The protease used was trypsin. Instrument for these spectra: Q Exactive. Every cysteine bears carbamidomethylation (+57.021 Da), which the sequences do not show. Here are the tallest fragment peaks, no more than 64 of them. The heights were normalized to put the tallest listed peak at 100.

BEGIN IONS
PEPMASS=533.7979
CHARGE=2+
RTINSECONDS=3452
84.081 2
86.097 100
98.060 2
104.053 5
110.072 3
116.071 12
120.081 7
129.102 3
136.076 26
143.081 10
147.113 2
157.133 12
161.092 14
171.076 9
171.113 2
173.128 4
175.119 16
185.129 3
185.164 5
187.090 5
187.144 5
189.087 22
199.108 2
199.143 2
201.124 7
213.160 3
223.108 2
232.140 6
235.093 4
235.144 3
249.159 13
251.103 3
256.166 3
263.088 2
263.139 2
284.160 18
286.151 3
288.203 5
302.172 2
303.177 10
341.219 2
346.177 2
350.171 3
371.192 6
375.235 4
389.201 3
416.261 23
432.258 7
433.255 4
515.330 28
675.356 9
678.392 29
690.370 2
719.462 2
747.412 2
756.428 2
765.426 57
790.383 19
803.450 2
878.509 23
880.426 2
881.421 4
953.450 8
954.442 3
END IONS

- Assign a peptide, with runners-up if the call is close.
  STLSYVIAGR
Assignment confidence: 99%
Other contenders: nothing close

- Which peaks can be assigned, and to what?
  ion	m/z
Imm-L/I	86.097
Imm-Y	136.076
int. IA-CO	157.133
a(2)	161.092
b(2)-H2O	171.076
int. LS-CO	173.128
y(1)	175.119
int. IA	185.129
int. VI-CO	185.164
b(2)	189.087
int. LS	201.124
int. VI	213.160
int. SY-CO	223.108
y(2)	232.140
int. YV-CO	235.144
int. SY	251.103
int. YV	263.139
b(3)-H2O	284.160
y(3)-NH3	286.151
b(3)	302.172
y(3)	303.177
int. VIAG	341.219
int. SYV	350.171
b(4)-H2O	371.192
b(4)	389.201
y(4)	416.261
y(5)	515.330
y(6)	678.392
y(7)-H2O	747.412
y(7)	765.426
y(8)	878.509